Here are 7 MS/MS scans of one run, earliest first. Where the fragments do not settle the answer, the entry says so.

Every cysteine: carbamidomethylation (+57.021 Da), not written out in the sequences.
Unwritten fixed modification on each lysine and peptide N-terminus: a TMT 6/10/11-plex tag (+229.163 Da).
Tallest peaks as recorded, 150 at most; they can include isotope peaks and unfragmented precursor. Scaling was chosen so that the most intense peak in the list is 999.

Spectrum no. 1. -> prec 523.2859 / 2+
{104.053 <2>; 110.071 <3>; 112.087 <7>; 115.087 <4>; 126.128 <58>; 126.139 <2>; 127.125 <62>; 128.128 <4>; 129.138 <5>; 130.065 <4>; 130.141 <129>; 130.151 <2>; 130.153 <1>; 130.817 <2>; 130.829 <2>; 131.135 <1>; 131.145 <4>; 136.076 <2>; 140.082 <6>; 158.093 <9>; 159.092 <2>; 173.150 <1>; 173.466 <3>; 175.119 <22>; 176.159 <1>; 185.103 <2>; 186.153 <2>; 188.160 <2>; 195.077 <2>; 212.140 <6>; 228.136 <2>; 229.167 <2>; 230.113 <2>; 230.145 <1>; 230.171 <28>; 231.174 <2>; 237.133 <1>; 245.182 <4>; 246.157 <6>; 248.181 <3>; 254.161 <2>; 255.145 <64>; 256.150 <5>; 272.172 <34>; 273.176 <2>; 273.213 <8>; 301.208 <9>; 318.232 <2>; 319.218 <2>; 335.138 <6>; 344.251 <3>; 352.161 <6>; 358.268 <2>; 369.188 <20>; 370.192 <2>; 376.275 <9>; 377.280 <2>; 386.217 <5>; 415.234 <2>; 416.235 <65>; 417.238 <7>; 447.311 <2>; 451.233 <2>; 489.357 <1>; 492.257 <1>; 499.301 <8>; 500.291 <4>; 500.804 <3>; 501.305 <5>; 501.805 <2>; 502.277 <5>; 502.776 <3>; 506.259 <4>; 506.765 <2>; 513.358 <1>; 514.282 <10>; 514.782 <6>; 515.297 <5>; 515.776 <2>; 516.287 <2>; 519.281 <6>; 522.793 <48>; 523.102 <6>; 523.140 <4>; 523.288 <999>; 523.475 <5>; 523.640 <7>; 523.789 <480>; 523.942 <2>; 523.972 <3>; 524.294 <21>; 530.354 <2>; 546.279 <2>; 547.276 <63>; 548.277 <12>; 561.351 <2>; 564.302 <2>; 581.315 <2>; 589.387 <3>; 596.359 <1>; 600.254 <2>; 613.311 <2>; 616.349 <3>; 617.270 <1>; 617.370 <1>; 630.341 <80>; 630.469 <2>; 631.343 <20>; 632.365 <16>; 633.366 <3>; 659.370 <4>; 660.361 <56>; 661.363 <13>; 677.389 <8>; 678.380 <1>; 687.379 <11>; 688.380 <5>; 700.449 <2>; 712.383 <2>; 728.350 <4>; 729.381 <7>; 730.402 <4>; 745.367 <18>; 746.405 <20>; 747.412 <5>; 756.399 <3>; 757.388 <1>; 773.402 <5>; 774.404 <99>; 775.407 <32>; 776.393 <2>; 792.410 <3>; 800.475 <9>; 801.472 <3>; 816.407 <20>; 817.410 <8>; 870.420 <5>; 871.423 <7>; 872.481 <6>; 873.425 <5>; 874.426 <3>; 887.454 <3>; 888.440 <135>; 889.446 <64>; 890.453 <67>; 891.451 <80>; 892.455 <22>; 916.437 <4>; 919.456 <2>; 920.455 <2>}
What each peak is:
  175.119 y1
  272.172 y2
  386.217 y3
  499.301 y4
  630.341 y5
  745.367 y6
  301.208 b1
  416.235 b2
  547.276 b3
  660.361 b4
  774.404 b5
  158.093 y1-NH3
  254.161 y2-H2O
  255.145 y2-NH3
  369.188 y3-NH3
  613.311 y5-NH3
  756.399 b5-H2O
  273.213 a1
  519.281 a3
  632.365 a4
  746.405 a5
  514.282 parent-H2O 2+
  523.288 parent 2+
  228.136 int. IN
  104.053 immonium M
  112.087 immonium R-NH3
  230.171 intact tag
  126.128 reporter ion
  127.125 reporter ion
  128.128 reporter ion
  129.138 reporter ion
  130.141 reporter ion
  131.135 reporter ion
  131.145 reporter ion
  231.174 intact tag 13C
  256.150 y2-NH3 13C
  273.176 y2 13C
  370.192 y3-NH3 13C
  417.238 b2 13C
  514.782 parent-H2O 2+ 13C
  523.789 parent 2+ 13C
  524.294 parent 2+ 13C2
  548.277 b3 13C
  631.343 y5 13C
  633.366 a4 13C
  661.363 b4 13C
  747.412 a5 13C
  775.407 b5 13C
Best candidate: ADMINPR (0.95)
Matched intensity: 77%

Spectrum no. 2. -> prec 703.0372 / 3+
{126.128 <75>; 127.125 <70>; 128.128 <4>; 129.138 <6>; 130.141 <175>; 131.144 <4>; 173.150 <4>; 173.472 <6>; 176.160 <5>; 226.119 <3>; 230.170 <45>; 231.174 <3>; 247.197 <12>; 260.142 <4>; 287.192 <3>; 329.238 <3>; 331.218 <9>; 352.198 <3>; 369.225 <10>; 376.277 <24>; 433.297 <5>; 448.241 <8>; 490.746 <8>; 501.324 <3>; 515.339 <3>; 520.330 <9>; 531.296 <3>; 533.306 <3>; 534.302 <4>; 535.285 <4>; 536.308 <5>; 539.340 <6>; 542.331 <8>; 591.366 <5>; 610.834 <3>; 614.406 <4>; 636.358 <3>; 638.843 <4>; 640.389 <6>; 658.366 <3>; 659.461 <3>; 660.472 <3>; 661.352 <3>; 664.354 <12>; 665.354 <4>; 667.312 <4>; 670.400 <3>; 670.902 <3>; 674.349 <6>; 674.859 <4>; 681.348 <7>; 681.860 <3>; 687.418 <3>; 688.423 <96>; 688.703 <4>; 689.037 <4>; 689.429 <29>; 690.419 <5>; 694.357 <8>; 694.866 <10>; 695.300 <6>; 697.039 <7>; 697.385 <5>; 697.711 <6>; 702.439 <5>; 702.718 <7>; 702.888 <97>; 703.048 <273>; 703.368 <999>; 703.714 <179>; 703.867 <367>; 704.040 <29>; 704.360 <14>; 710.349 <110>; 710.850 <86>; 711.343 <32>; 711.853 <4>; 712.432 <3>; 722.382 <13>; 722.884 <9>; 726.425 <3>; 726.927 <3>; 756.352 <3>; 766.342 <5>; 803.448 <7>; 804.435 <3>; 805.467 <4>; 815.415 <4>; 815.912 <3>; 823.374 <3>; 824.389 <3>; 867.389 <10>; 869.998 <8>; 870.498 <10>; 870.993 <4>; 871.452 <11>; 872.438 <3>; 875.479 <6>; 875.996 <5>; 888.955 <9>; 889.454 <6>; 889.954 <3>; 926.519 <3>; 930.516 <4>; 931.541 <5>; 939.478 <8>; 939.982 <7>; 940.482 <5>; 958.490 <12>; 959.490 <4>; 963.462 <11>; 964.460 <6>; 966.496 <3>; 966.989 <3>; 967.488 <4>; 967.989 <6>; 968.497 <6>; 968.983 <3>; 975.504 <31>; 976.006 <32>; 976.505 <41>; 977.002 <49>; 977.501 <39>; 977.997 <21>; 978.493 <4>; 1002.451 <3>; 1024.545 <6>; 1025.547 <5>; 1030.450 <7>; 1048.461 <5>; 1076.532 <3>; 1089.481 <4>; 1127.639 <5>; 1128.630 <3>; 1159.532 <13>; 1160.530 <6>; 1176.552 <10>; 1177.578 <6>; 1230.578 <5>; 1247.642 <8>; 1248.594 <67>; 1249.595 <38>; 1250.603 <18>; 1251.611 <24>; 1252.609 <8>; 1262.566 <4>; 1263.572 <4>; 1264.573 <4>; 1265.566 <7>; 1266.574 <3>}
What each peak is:
  376.277 y1
  433.297 y2
  520.330 y3
  591.366 y4
  688.423 y5
  803.448 y6
  1127.639 y9
  722.382 y11 2+
  815.415 y13 2+
  888.955 y14 2+
  331.218 b1
  664.354 b4
  824.389 b5
  490.746 b6 2+
  710.349 b10 2+
  670.400 y5-H2O
  963.462 b6-NH3
  636.358 a4
  697.039 parent-H2O 3+
  230.170 intact tag
  126.128 reporter ion
  127.125 reporter ion
  128.128 reporter ion
  129.138 reporter ion
  130.141 reporter ion
  131.144 reporter ion
  231.174 intact tag 13C
  665.354 b4 13C
  689.429 y5 13C
  710.850 b10 2+ 13C
  722.884 y11 2+ 13C
  815.912 y13 2+ 13C
  889.454 y14 2+ 13C
  889.954 y14 2+ 13C2
  964.460 b6-NH3 13C
Best candidate: TFGECRPQVDPASGK (0.98)
Matched intensity: 23%

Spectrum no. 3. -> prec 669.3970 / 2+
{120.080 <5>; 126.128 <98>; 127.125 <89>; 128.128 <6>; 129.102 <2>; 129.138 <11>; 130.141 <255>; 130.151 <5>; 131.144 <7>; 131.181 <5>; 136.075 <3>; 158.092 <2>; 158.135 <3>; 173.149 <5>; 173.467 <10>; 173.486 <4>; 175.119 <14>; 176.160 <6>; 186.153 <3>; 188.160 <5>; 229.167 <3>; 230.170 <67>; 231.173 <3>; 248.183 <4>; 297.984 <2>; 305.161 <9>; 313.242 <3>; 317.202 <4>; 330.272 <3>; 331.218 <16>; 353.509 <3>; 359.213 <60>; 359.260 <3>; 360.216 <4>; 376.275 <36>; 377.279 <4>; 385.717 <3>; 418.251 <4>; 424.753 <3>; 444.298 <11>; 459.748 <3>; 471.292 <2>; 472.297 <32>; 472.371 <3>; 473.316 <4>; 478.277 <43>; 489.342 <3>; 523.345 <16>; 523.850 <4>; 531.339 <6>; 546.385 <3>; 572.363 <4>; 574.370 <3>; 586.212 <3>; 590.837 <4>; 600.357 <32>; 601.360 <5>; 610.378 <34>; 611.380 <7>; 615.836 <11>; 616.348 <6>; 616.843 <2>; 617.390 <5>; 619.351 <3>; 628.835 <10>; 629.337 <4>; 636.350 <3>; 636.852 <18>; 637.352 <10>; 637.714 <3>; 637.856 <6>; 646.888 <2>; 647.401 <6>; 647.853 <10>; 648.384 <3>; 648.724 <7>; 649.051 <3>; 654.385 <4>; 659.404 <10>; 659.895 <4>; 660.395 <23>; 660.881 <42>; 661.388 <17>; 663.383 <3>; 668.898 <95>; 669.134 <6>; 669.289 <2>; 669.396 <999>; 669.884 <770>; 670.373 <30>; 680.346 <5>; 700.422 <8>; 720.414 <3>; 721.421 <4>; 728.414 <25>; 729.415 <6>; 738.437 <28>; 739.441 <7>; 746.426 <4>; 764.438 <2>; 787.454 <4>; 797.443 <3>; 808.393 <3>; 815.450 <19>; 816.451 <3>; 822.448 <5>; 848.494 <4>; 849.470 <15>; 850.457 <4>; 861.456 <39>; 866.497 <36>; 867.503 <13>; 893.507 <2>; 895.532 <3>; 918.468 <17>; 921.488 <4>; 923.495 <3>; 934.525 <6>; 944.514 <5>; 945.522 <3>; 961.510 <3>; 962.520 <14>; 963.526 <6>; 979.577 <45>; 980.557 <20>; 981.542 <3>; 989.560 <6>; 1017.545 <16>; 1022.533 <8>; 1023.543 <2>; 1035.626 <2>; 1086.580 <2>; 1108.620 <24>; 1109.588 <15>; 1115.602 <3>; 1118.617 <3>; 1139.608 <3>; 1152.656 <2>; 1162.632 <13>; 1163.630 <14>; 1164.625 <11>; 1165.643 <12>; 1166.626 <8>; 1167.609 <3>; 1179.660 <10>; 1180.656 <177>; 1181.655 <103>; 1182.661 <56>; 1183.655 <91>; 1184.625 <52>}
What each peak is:
  376.275 y1
  523.345 y2
  610.378 y3
  738.437 y4
  866.497 y5
  979.577 y6
  359.213 b1
  472.297 b2
  600.357 b3
  728.414 b4
  815.450 b5
  962.520 b6
  720.414 y4-H2O
  721.421 y4-NH3
  848.494 y5-H2O
  849.470 y5-NH3
  424.753 y5-H2O 2+
  797.443 b5-H2O
  944.514 b6-H2O
  331.218 a1
  444.298 a2
  572.363 a3
  700.422 a4
  787.454 a5
  934.525 a6
  660.395 parent-H2O 2+
  660.881 parent-NH3 2+
  669.396 parent 2+
  120.080 immonium F
  230.170 intact tag
  126.128 reporter ion
  127.125 reporter ion
  128.128 reporter ion
  129.138 reporter ion
  130.141 reporter ion
  131.144 reporter ion
  231.173 intact tag 13C
  360.216 b1 13C
  377.279 y1 13C
  601.360 b3 13C
  611.380 y3 13C
  661.388 parent-NH3 2+ 13C
  729.415 b4 13C
  739.441 y4 13C
  816.451 b5 13C
  867.503 y5 13C
  945.522 b6-H2O 13C
  963.526 b6 13C
Best candidate: EIQQSFK (0.95)
Matched intensity: 52%
Further peaks fit a co-eluting peptide: STLQSDGVFR (2+, m/z 669.87): y1 175.119, b2 418.251, y4 478.277, b3 531.339, b5 746.426, y7 808.393, b6 861.456, b8 1017.545, y9 1022.533

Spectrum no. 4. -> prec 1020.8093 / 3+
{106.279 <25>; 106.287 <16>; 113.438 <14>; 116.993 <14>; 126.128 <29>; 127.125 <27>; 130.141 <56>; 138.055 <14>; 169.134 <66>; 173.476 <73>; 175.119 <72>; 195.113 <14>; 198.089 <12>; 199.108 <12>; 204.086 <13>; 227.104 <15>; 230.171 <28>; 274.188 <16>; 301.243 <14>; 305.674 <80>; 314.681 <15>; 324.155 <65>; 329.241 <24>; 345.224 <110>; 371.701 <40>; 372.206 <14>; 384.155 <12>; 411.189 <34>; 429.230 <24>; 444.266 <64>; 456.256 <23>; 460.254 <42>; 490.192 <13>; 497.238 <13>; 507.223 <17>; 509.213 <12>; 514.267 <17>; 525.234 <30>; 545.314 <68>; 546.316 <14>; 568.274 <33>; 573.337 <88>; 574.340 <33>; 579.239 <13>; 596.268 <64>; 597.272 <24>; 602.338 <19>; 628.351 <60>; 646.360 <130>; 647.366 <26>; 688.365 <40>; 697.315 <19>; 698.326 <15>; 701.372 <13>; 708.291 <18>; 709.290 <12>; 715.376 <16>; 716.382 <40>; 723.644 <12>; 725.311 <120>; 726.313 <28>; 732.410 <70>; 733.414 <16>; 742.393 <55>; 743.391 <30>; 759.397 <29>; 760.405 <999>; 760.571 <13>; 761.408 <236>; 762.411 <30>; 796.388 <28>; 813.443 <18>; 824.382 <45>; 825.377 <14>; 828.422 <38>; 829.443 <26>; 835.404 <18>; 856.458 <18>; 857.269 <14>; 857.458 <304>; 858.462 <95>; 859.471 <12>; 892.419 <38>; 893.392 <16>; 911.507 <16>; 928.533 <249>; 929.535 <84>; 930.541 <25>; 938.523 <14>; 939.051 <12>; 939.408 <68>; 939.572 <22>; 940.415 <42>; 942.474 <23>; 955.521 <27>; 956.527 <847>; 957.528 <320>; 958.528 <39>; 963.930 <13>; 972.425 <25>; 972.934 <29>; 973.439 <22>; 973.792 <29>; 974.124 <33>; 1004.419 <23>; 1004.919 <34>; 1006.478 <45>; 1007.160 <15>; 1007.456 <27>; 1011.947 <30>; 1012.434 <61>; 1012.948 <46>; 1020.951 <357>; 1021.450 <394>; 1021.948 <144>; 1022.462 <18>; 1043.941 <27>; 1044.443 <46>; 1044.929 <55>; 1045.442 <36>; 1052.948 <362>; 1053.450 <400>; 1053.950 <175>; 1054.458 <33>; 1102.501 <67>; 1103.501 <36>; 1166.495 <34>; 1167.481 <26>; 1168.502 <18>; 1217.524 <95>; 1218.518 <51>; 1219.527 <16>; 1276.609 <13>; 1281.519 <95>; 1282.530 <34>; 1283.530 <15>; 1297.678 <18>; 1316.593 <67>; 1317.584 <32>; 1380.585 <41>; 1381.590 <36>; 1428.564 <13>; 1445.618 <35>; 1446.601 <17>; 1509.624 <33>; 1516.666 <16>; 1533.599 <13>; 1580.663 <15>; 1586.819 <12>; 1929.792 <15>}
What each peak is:
  175.119 y1
  274.188 y2
  345.224 y3
  460.254 y4
  573.337 y5
  688.365 y6
  835.404 y7
  892.419 y8
  1006.478 y9
  1166.495 y10
  1281.519 y11
  1380.585 y12
  1509.624 y13
  1580.663 y14
  1004.419 y18 2+
  1052.948 y19 2+
  1102.501 y20 2+
  329.241 b1
  444.266 b2
  545.314 b3
  646.360 b4
  760.405 b5
  857.458 b6
  956.527 b7
  828.422 y8-CH4SO
  1217.524 y11-CH4SO
  1316.593 y12-CH4SO
  1516.666 y14-CH4SO
  972.425 y18-CH4SO 2+
  1020.951 y19-CH4SO 2+
  1043.941 y19-H2O 2+
  1044.443 y19-NH3 2+
  628.351 b4-H2O
  742.393 b5-H2O
  938.523 b7-H2O
  301.243 a1
  732.410 a5
  928.533 a7
  195.113 int. PP
  199.108 int. PE-CO
  227.104 int. PE
  324.155 int. PPE
  411.189 int. PPES
  525.234 int. PPESN
  596.268 int. PPESNA
  230.171 intact tag
  126.128 reporter ion
  127.125 reporter ion
  130.141 reporter ion
  546.316 b3 13C
  574.340 y5 13C
  597.272 int. PPESNA 13C
  647.366 b4 13C
  733.414 a5 13C
  743.391 b5-H2O 13C
  761.408 b5 13C
  762.411 b5 13C2
  858.462 b6 13C
  859.471 b6 13C2
  929.535 a7 13C
  930.541 a7 13C2
  957.528 b7 13C
  958.528 b7 13C2
  972.934 y18-CH4SO 2+ 13C
  973.439 y18-CH4SO 2+ 13C2
  1004.919 y18 2+ 13C
  1021.450 y19-CH4SO 2+ 13C
  1021.948 y19-CH4SO 2+ 13C2
  1053.450 y19 2+ 13C
  1053.950 y19 2+ 13C2
  1054.458 y19 2+ 13C3
  1218.518 y11-CH4SO 13C
  1219.527 y11-CH4SO 13C2
  1282.530 y11 13C
  1283.530 y11 13C2
  1381.590 y12 13C
Best candidate: VDTTNPVPPESNAEVDCNGM[+15.9949]DLDAVR (0.99)
Matched intensity: 79%

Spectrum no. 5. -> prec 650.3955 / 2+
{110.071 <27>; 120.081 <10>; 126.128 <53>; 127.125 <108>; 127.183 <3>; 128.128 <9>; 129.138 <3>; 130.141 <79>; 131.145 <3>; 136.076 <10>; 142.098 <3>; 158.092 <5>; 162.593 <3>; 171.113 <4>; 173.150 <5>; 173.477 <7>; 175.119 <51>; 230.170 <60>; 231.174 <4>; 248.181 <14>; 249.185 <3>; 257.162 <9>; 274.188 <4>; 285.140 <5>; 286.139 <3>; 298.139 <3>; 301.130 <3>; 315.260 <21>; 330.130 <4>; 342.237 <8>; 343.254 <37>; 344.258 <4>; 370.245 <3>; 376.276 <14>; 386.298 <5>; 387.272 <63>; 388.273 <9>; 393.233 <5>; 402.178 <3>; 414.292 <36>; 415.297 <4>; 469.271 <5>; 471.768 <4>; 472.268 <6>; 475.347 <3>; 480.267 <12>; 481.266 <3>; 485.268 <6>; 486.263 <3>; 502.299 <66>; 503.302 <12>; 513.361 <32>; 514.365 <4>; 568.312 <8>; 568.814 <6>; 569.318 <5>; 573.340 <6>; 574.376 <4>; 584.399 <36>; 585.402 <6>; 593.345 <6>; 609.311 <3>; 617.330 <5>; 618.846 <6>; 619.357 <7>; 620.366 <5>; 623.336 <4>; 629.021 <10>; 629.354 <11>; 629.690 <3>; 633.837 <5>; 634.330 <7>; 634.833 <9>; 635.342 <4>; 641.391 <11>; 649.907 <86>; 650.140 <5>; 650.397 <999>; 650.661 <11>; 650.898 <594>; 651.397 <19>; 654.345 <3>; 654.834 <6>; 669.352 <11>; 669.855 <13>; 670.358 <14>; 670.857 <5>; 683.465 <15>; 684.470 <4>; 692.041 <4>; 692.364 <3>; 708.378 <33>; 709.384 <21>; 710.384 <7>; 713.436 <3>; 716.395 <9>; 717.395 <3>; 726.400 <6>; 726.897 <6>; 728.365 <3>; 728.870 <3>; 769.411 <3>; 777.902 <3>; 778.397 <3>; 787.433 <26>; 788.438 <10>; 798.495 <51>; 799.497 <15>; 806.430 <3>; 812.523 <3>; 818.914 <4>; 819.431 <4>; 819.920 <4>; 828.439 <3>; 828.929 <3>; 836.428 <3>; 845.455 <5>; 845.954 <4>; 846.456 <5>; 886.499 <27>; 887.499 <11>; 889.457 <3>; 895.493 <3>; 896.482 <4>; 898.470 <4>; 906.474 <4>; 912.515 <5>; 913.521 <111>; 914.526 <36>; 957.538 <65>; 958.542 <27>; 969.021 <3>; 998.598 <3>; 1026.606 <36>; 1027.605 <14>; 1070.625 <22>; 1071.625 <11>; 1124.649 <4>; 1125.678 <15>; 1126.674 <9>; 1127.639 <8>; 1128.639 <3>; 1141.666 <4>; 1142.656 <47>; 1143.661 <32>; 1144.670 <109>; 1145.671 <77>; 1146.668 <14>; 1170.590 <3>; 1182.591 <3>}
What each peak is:
  175.119 y1
  274.188 y2
  387.272 y3
  502.299 y4
  617.330 y5
  716.395 y6
  787.433 y7
  886.499 y8
  957.538 y9
  343.254 b1
  414.292 b2
  513.361 b3
  584.399 b4
  683.465 b5
  798.495 b6
  913.521 b7
  1026.606 b8
  1125.678 b9
  158.092 y1-NH3
  257.162 y2-NH3
  370.245 y3-NH3
  485.268 y4-NH3
  315.260 a1
  386.298 a2
  641.391 parent-H2O 2+
  650.397 parent 2+
  171.113 int. AV
  286.139 int. AVD
  330.130 int. VDD
  230.170 intact tag
  126.128 reporter ion
  127.125 reporter ion
  128.128 reporter ion
  129.138 reporter ion
  130.141 reporter ion
  131.145 reporter ion
  231.174 intact tag 13C
  344.258 b1 13C
  388.273 y3 13C
  415.297 b2 13C
  503.302 y4 13C
  514.365 b3 13C
  585.402 b4 13C
  650.898 parent 2+ 13C
  651.397 parent 2+ 13C2
  684.470 b5 13C
  717.395 y6 13C
  788.438 y7 13C
  799.497 b6 13C
  887.499 y8 13C
  914.526 b7 13C
  958.542 y9 13C
  1027.605 b8 13C
  1126.674 b9 13C
Best candidate: LAVAVDDLVR (0.99)
Matched intensity: 75%

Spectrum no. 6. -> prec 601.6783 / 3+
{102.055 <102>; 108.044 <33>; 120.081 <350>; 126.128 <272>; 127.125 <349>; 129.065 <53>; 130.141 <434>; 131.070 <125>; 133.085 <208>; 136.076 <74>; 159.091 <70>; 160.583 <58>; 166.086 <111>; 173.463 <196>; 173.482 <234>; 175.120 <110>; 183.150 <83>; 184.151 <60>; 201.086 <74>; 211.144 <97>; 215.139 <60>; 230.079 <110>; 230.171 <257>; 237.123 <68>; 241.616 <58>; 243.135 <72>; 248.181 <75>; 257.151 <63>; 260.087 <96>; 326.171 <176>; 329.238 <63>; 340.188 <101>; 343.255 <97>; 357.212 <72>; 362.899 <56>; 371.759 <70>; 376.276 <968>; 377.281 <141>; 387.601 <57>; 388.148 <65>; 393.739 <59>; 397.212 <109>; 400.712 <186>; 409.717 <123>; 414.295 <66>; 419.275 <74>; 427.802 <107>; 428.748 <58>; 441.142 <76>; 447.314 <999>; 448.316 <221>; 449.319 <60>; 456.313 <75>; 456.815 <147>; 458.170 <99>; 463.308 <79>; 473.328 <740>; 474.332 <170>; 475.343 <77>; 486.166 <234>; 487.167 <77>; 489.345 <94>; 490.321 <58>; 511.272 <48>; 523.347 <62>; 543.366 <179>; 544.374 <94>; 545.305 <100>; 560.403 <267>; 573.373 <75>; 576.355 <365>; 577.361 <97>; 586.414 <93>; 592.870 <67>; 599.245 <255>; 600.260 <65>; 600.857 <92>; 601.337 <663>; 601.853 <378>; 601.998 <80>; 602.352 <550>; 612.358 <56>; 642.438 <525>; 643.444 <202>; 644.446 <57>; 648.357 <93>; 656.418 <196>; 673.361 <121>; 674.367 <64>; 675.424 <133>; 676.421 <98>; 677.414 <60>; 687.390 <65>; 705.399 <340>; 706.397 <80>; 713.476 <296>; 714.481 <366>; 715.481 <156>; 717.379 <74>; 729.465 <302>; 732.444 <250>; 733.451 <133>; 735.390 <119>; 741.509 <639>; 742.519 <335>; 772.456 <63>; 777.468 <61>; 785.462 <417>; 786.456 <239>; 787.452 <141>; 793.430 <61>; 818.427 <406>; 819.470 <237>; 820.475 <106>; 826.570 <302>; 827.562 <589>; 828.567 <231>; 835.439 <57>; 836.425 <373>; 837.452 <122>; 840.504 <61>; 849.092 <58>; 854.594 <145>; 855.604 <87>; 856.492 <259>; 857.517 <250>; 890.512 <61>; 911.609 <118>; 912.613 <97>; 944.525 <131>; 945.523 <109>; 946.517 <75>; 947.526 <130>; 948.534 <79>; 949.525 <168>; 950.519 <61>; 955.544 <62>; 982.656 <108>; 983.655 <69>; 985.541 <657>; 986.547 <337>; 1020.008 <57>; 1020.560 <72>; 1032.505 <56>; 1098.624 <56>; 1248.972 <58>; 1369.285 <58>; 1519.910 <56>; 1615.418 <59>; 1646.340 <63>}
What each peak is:
  376.276 y1
  447.314 y2
  576.355 y3
  705.399 y4
  947.526 y6
  343.255 b1
  414.295 b2
  656.418 b4
  785.462 b5
  856.492 b6
  985.541 b7
  1098.624 b8
  687.390 y4-H2O
  102.055 immonium E
  230.171 intact tag
  126.128 reporter ion
  127.125 reporter ion
  130.141 reporter ion
  377.281 y1 13C
  448.316 y2 13C
  449.319 y2 13C2
  577.361 y3 13C
  706.397 y4 13C
  948.534 y6 13C
  986.547 b7 13C
Best candidate: IAELEAELEEAK (0.99)
Matched intensity: 28%

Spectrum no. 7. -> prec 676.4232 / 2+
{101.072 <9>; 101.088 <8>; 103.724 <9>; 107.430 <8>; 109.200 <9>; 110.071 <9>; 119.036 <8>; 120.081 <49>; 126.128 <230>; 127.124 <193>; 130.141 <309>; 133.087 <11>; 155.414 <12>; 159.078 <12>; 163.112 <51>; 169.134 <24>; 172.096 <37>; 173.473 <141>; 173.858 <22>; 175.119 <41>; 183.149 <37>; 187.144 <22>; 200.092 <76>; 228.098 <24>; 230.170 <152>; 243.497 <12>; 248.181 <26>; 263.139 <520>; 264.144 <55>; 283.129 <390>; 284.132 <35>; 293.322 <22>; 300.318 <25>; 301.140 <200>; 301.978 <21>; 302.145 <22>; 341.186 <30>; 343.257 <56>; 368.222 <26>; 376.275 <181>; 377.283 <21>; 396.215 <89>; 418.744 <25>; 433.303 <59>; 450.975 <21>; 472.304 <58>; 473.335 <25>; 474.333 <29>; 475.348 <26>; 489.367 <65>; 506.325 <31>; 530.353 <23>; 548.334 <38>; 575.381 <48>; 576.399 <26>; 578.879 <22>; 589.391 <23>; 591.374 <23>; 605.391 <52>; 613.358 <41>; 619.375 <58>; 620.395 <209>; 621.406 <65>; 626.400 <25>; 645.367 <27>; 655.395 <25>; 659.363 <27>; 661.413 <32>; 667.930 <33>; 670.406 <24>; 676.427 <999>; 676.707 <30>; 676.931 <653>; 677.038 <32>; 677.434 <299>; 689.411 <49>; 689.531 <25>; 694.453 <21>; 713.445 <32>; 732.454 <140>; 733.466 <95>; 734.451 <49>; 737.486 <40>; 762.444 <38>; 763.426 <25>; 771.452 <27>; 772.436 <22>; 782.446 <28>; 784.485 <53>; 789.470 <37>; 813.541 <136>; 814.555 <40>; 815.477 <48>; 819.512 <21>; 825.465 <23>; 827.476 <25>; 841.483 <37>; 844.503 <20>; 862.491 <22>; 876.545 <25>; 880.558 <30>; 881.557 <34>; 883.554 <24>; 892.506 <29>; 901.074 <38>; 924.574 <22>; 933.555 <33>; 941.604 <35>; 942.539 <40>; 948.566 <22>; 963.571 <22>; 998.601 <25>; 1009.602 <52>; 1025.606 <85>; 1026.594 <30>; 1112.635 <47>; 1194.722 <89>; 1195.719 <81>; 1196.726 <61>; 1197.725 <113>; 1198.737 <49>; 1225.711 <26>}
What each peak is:
  376.275 y1
  620.395 y3
  733.466 y4
  880.558 y5
  1009.602 y6
  343.257 b1
  472.304 b2
  619.375 b3
  732.454 b4
  506.325 y2-NH3
  591.374 a3
  676.427 parent 2+
  120.081 immonium F
  230.170 intact tag
  126.128 reporter ion
  127.124 reporter ion
  130.141 reporter ion
  676.931 parent 2+ 13C
  677.434 parent 2+ 13C2
  881.557 y5 13C
Best candidate: LEFLPFK (0.55)

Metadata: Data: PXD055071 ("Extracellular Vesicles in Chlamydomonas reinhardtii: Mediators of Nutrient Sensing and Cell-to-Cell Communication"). Sample: Chlamydomonas reinhardtii. Experimental condition: material: extracellular vesicles from culture medium. The digesting enzyme was trypsin. Spectra from Orbitrap Fusion, fragmentation method HCD.